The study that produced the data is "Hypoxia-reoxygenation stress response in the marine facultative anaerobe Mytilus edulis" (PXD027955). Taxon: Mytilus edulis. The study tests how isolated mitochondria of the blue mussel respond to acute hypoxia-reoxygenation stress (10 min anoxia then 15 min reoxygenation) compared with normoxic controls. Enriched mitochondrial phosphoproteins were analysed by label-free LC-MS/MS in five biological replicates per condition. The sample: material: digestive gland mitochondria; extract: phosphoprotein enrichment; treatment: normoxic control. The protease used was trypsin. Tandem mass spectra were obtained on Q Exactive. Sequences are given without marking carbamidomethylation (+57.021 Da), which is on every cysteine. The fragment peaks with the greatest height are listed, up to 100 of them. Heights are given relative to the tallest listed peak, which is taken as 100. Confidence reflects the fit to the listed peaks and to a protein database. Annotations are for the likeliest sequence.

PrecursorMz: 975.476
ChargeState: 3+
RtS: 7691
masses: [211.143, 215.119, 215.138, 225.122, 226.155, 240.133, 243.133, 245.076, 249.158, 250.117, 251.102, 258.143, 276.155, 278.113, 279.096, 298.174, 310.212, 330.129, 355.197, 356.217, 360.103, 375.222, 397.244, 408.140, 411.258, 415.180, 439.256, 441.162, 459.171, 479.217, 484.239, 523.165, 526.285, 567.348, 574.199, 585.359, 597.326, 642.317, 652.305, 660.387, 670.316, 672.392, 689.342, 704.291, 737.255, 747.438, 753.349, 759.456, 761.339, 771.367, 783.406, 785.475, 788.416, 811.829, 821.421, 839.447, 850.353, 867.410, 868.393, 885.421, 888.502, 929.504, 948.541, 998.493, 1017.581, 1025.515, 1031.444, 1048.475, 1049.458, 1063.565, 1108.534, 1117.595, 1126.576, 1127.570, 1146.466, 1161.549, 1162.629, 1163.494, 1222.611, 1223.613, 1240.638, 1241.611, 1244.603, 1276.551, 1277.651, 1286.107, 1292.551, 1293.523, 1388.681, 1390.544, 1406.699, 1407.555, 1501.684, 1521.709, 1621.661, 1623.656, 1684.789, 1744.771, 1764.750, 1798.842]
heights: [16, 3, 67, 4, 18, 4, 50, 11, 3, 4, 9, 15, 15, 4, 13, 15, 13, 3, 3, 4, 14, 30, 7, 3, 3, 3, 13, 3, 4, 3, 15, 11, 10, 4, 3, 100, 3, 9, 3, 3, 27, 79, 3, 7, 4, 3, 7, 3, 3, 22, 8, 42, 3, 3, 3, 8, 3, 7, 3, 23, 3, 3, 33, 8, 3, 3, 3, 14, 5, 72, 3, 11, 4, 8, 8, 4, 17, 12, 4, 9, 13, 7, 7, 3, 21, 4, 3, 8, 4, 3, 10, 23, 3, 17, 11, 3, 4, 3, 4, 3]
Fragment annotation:
y2 +EK 276.155
y3 +V 375.222
y5 +PI 585.359
y6 +S 672.392
y7 +L 785.475
y8 +Y 948.541
y9 +D 1063.565
y10 +V 1162.629
y11 +D 1277.651
y12 +E 1406.699
y14 +YD 1684.789
y15 +N 1798.842
b2 +EI 243.133
b3 +L 356.217
b7 839.447
b9 +WT 1126.576
y2-H2O 258.143
y5-H2O 567.348
y12-H2O 1388.681
b2-H2O 225.122
b10-H2O 1222.611
b12-NH3 1501.684
b14-H2O 1744.771
a2 215.138
int LP 211.143
int PK 226.155
int DE 245.076
int NY-CO 250.117
int YD-CO 251.102
int NY 278.113
int YD 279.096
int LSP 298.174
int PIV 310.212
int DVD 330.129
int PKE 355.197
int DED 360.103
int SPIV 397.244
int YDE 408.140
int LSPI 411.258
int PIVE 439.256
int DEDV 459.171
int PKEE 484.239
int YDED 523.165
int PKEEW 670.316
int PKEEWT 771.367
Top hit: EILPKEEWTNYDEDVDYLSPIVEK, very high
Formula: C133H198N28O46
Theoretical neutral mass: 2923.4015 Da
Intensity explained: 71%
From protein: Cytochrome b-c1 complex subunit 7 (C3S6, B6CMP8)
Location: 68-91
Taxon: Mytilus edulis